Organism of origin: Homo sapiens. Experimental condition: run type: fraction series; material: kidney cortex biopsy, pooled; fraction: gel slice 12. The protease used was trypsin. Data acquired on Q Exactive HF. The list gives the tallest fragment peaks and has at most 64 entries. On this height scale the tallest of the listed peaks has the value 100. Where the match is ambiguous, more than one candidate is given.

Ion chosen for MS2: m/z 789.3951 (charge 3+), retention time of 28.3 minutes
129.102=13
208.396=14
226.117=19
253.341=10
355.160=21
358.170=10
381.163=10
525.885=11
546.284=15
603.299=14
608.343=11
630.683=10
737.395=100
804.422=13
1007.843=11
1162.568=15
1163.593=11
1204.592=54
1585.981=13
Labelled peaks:
y9	804.422
y13	1204.592
b6	608.343
b7 +E	737.395
b10^2+ +PQE	546.284
b11 +A	1162.568
int. PQ	226.117
int. EPQ	355.160
Putative IDs:
* (+26.02)-SRVAPAEPQEAPDSTAAGGSASKR - 30%
* other - 70%
Precursor neutral mass: 2365.163 Da